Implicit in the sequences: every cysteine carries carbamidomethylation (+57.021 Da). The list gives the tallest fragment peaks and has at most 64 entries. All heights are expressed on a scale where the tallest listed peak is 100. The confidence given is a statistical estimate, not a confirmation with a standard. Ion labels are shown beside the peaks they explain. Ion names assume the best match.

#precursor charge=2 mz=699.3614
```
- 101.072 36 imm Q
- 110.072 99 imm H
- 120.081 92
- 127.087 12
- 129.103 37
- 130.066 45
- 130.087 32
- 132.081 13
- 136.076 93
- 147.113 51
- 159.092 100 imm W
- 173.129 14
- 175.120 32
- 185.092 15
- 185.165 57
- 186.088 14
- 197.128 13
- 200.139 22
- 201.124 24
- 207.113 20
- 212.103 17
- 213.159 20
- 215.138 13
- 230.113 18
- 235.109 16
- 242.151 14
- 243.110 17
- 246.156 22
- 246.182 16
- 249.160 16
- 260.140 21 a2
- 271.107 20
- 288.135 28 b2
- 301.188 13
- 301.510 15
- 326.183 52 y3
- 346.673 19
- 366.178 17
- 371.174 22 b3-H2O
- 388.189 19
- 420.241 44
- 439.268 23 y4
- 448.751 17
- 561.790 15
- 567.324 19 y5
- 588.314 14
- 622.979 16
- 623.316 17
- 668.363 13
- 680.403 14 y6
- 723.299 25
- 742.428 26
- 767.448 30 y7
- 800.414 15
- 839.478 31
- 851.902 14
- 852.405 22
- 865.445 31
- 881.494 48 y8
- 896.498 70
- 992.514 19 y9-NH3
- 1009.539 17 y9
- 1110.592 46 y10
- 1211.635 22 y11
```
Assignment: WTTQNSLQLHGL
ID confidence: firm
Cleavages seen: 9 of 11
Taxon: Gallus gallus
Specificity: one end was not made by the enzyme

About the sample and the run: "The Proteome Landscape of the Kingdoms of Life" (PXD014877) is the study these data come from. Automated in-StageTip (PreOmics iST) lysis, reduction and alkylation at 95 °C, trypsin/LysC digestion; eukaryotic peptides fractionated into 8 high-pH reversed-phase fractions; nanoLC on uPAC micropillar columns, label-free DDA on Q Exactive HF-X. The proteins underwent trypsin digestion. Fragmentation = HCD.